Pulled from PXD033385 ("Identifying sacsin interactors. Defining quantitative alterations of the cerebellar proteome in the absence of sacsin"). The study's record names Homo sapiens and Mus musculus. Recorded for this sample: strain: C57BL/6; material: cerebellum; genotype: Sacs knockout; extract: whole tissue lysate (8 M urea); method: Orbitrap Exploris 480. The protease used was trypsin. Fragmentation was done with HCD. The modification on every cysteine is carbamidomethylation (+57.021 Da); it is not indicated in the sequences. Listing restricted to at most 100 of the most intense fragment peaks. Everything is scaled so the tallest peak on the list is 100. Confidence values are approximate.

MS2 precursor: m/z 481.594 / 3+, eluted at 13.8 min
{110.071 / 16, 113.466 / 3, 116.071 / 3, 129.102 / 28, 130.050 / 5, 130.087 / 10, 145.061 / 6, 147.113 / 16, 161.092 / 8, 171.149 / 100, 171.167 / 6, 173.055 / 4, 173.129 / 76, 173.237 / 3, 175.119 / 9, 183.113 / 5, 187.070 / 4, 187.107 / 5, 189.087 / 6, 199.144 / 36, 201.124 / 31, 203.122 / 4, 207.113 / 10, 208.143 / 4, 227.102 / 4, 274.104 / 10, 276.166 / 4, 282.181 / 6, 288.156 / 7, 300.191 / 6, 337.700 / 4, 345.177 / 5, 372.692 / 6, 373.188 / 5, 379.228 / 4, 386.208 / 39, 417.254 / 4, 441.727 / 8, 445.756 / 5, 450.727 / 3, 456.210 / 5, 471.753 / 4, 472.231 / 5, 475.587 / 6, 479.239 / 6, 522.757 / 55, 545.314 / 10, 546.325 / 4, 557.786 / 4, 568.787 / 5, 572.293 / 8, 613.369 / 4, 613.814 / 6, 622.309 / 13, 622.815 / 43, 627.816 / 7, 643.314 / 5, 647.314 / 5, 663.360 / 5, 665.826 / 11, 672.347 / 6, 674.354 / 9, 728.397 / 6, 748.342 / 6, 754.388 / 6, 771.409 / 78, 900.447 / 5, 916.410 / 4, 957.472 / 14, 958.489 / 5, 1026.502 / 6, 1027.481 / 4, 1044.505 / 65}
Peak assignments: {"147.113": "y1", "417.254": "y3", "545.314": "y4", "674.354": "y5", "771.409": "y6", "386.208": "y6 2+", "900.447": "y7", "450.727": "y7 2+", "957.472": "y8", "479.239": "y8 2+", "1044.505": "y9", "522.757": "y9 2+", "572.293": "y10 2+", "622.815": "y11 2+", "199.144": "b2", "300.191": "b3", "672.347": "b7", "1026.502": "b10", "129.102": "y1-H2O", "130.087": "y1-NH3", "754.388": "y6-NH3", "441.727": "y7-H2O 2+", "1027.481": "y9-NH3", "613.814": "y11-H2O 2+", "282.181": "b3-H2O", "171.149": "a2", "475.587": "precursor-H2O 3+", "145.061": "SG internal", "173.129": "VT-CO internal", "183.113": "VT-H2O internal", "187.070": "GE internal", "187.107": "VS internal", "201.124": "VT internal", "227.102": "EP internal", "274.104": "SGE internal", "288.156": "TVS internal", "345.177": "TVSG internal"}
Putative IDs:
1. VVTVSGEPEQNRK (good)
Molecular formula: C60H103N19O22
Calculated monoisotopic mass: 1441.7525 Da
Share of listed intensity explained: 78%
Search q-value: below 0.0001
Measured neutral mass: 1441.760 Da